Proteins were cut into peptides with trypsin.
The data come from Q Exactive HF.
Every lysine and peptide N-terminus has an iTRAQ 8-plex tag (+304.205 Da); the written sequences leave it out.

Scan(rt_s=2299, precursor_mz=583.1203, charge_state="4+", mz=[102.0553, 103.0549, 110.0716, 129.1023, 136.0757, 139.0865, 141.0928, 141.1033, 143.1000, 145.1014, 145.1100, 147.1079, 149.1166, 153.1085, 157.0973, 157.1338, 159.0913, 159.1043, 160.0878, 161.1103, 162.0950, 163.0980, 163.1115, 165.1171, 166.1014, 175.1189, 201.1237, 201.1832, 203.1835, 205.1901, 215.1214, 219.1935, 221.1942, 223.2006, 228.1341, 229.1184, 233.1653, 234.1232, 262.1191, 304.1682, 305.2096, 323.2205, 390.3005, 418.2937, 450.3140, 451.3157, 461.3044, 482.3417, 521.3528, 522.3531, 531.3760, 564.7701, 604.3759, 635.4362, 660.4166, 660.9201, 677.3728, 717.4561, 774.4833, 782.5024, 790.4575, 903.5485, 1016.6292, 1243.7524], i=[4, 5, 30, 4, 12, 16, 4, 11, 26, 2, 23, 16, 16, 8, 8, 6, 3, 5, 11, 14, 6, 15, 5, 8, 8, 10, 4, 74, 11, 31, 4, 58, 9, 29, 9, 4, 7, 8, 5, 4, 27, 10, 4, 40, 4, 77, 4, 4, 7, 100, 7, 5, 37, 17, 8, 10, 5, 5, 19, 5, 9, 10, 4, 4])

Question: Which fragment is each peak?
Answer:
- imm E, 102.0553
- intact tag, 305.2096
- a1, 390.3005
- b1, 418.2937
- y1, 451.3157
- b3++, 482.3417
- y2, 522.3531
- b2, 531.3760
- b5++, 604.3759
- y3, 635.4362
- b6++, 660.9201
- internal KED, 677.3728
- b7++, 717.4561
- b8++, 774.4833
- y4, 782.5024
- internal LKED, 790.4575

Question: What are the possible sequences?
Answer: ILKEDILNFLAK - 0.99

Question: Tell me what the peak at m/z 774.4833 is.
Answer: The peak at m/z 774.4833 comes from b8++, that is, the first 8 residues (ILKEDILN), charge 2+.